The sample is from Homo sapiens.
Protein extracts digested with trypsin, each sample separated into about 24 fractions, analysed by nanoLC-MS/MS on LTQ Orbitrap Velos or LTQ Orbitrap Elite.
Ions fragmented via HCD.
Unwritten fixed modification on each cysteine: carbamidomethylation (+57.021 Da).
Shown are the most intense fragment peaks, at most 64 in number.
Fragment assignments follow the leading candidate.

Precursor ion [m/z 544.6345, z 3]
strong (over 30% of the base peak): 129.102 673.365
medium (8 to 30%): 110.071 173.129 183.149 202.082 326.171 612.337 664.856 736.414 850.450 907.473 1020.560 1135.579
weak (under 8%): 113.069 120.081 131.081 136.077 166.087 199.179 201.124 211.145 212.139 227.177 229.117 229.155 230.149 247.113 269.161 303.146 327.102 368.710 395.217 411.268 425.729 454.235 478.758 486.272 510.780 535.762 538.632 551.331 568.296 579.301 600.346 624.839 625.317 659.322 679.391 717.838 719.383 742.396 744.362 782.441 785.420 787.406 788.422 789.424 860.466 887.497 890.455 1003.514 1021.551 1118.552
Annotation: y1 +F = 166.09, y4 +TRK = 551.33, y5 +Q = 679.39, y6 +G = 736.41, y6++ = 368.71, y7 +N = 850.45, y7++ = 425.73, y8 +G = 907.47, y8++ = 454.24, y9 +L = 1020.56, y9++ = 510.78, y10 +D = 1135.58, y10++ = 568.30, y11++ +I = 624.84, y12++ +P = 673.37, b6 = 612.34, b8 +LG = 782.44, y6-NH3 = 719.38, y8-NH3 = 890.46, y10-NH3 = 1118.55, y12-NH3++ = 664.86, b3-H2O = 269.16, a2 = 131.08, prec-H2O+++ = 538.63, internal PI-CO = 183.15, internal ID-CO = 201.12, internal PI = 211.15, internal TK-H2O = 212.14, internal ID = 229.12, internal TK = 230.15, internal PID = 326.17, Imm-F = 120.08
Best hit: GTKPIDLGNGQTRKF
ID confidence: confident, 99%
Also possible: none close
Modified residues: none | Monoisotopic mass: 1630.8791 Da | Error: +1.6 ppm | Intensity explained: 54% | Bonds covered: 10 of 14 | From protein: Fumarylacetoacetase (FAH, P16930) | Organism: Homo sapiens | Neutral mass: 1630.882 Da